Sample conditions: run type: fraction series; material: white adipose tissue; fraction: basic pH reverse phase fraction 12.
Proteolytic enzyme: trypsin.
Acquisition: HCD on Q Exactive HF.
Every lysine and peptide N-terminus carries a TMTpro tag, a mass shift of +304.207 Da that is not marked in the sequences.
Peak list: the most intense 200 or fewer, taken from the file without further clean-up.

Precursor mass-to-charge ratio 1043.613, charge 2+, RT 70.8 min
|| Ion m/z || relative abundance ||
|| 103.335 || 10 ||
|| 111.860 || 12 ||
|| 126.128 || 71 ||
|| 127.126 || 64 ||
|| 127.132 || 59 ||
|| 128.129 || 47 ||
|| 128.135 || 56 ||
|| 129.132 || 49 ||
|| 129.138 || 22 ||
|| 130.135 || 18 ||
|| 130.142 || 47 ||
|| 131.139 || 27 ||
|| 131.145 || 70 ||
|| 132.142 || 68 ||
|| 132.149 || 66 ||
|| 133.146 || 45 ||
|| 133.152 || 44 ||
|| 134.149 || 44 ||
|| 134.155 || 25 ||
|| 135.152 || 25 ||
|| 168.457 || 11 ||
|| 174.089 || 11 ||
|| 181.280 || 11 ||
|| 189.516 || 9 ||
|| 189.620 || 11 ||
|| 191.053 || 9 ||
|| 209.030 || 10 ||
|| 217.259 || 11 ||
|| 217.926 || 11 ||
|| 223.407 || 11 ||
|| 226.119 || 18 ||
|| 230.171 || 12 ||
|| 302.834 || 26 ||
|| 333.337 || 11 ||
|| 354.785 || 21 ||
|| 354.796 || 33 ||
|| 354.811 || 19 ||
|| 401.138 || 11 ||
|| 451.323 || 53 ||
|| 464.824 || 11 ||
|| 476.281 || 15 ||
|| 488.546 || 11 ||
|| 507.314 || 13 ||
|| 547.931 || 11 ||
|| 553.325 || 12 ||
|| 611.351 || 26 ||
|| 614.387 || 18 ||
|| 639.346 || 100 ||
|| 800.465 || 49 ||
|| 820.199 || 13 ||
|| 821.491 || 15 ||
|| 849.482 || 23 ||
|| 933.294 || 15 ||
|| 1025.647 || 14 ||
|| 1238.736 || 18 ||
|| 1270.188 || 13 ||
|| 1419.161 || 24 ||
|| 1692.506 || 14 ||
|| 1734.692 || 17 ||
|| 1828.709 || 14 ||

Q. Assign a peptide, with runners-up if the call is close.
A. NGYPIPQVLWYK [99%]

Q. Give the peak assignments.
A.
m/z 126.128: reporter ion
m/z 127.126: reporter ion
m/z 127.132: reporter ion
m/z 128.129: reporter ion
m/z 128.135: reporter ion
m/z 129.132: reporter ion
m/z 129.138: reporter ion
m/z 130.135: reporter ion
m/z 130.142: reporter ion
m/z 131.139: reporter ion
m/z 131.145: reporter ion
m/z 132.142: reporter ion
m/z 132.149: reporter ion
m/z 133.146: reporter ion
m/z 133.152: reporter ion
m/z 134.149: reporter ion
m/z 134.155: reporter ion
m/z 135.152: reporter ion
m/z 451.323: y1
m/z 476.281: b2
m/z 611.351: a3
m/z 614.387: y2
m/z 639.346: b3
m/z 800.465: y3
m/z 821.491: a5
m/z 849.482: b5

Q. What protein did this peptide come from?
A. Cell surface glycoprotein MUC18 (Mcam, Q8R2Y2), residues 167 to 178.

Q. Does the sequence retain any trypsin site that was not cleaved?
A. No missed cleavages.